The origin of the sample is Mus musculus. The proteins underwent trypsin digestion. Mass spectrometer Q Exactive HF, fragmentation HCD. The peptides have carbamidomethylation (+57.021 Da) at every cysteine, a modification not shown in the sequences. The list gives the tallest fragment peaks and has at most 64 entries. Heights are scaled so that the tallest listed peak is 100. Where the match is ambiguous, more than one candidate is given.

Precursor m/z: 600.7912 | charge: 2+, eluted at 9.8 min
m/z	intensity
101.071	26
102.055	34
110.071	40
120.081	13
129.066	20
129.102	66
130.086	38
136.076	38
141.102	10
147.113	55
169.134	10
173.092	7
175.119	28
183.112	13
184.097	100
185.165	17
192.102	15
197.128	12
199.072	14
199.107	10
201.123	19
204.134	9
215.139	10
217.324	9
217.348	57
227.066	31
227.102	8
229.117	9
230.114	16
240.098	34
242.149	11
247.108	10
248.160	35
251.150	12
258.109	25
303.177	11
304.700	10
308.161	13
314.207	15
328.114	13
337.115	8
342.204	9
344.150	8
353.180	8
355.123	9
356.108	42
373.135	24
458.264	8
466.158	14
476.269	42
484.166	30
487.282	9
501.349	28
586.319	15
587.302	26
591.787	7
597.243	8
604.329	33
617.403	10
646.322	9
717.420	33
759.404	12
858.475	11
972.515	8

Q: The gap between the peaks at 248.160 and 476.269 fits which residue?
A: The peaks are 228.109 apart, matching lysine (K) with succinylation with residue mass 228.111.

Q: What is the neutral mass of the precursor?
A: Applying (m/z − 1.00728) × 2 yields 1199.568 Da.

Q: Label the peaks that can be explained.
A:
* 147.11 = y1+
* 248.16 = y2+
* 476.27 = y3+
* 604.33 = y4+
* 227.07 = b2+
* 356.11 = b3+
* 484.17 = b4+
* 129.10 = y1-H2O+
* 130.09 = y1-NH3+
* 458.26 = y3-H2O+
* 586.32 = y4-H2O+
* 587.30 = y4-NH3+
* 466.16 = b4-H2O+
* 199.07 = a2+
* 328.11 = a3+
* 591.79 = precursor-H2O++
* 355.12 = int(DEQ-H2O)
* 373.14 = int(DEQ)
* 101.07 = imm(Q)
* 102.06 = imm(E)

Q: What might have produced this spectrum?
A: {"[Gln->pyro-Glu]-QDEQLQK[Succinyl]TK": 0.99}

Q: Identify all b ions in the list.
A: b2, b3 and b4.

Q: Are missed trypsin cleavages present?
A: Zero missed sites.

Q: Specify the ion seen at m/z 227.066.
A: m/z 227.066 represents b2+, namely the first 2 residues (QD), charge 1+.